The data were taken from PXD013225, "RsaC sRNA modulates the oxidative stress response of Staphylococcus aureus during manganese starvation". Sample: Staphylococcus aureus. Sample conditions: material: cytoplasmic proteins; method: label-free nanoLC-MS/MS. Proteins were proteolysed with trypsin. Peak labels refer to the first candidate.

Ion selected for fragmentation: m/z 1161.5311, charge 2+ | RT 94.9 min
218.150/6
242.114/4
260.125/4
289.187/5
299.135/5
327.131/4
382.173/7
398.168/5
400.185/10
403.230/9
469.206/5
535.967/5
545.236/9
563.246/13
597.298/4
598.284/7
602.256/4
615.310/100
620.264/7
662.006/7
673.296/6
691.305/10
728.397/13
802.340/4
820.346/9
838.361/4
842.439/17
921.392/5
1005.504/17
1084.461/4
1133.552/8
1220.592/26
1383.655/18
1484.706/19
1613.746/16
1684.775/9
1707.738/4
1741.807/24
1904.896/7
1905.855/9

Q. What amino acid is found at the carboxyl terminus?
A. It is lysine (K).

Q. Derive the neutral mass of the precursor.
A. 2321.048 Da, where the mass equals 2 times (m/z − 1.00728).

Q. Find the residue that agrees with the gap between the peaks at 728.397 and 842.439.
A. The residue matching the gap of 114.042 is asparagine (N), residue mass 114.043.

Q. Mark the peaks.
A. 218.150 y2+; 289.187 y3+; 403.230 y4+; 615.310 y6+; 728.397 y7+; 842.439 y8+; 1005.504 y9+; 1133.552 y10+; 1220.592 y11+; 1383.655 y12+; 1484.706 y13+; 1613.746 y14+; 1684.775 y15+; 1741.807 y16+; 260.125 b3+; 838.361 b9+; 1707.738 b16+; 597.298 y6-H2O+; 598.284 y6-NH3+; 242.114 b3-H2O+; 299.135 b4-H2O+; 400.185 b5-H2O+; 563.246 b6-H2O+; 620.264 b7-H2O+; 691.305 b8-H2O+; 820.346 b9-H2O+; 921.392 b10-H2O+; 1084.461 b11-H2O+; 327.131 internal PDN; 398.168 internal PDNA; 469.206 internal PDNAA

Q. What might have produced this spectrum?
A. TGTGTYGAETYSQYNLPDNAAK (prob. 0.99)

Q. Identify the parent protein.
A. Penicillin binding protein 2 (pbp2, A0A6F8Z5L1), residues 601 to 622 (shared; other genes: 12).

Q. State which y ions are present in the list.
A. y2, y3, y4, y6, y7, y8, y9, y10, y11, y12, y13, y14, y15 and y16.

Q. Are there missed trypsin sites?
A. No missed sites.